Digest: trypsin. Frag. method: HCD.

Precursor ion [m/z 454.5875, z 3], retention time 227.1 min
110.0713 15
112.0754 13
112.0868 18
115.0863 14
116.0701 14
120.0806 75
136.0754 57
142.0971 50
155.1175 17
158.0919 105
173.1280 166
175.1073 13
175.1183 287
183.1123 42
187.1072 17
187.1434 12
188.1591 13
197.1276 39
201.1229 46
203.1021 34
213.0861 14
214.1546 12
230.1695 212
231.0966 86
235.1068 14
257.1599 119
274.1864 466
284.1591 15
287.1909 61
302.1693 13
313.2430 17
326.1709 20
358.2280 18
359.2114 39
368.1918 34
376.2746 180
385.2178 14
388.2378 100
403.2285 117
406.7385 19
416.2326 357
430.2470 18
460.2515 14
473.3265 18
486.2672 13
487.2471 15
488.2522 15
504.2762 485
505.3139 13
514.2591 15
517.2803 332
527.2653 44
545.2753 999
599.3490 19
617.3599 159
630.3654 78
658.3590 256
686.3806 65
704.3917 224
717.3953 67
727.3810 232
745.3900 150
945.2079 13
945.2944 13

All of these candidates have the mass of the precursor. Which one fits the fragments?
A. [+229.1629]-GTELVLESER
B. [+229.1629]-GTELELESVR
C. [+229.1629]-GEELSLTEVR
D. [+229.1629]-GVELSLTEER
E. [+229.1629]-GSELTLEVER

Answer: C
Compare the matched b and y ions: 5 for A, 6 for B, 11 for C, 2 for D and 5 for E.

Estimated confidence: 0.99
Peak assignments:
| m/z | ion |
|---|---|
| 112.0868 | immonium R-17 |
| 158.0919 | y1-17 |
| 173.1280 | int. LS-28 |
| 175.1183 | y1 |
| 183.1123 | int. LS-18 |
| 201.1229 | int. LS |
| 203.1021 | int. TE-28 |
| 213.0861 | int. TE-18 |
| 230.1695 | cleaved tag |
| 231.0966 | int. TE |
| 257.1599 | y2-17 |
| 274.1864 | y2 |
| 284.1591 | int. SLT-18 |
| 287.1909 | b1 |
| 302.1693 | int. SLT |
| 385.2178 | y3-18 |
| 388.2378 | a2 |
| 403.2285 | y3 |
| 416.2326 | b2 |
| 486.2672 | y4-18 |
| 487.2471 | y4-17 |
| 504.2762 | y4 |
| 517.2803 | a3 |
| 527.2653 | b3-18 |
| 545.2753 | b3 |
| 599.3490 | y5-18 |
| 617.3599 | y5 |
| 630.3654 | a4 |
| 658.3590 | b4 |
| 686.3806 | y6-18 |
| 704.3917 | y6 |
| 717.3953 | a5 |
| 727.3810 | b5-18 |
| 745.3900 | b5 |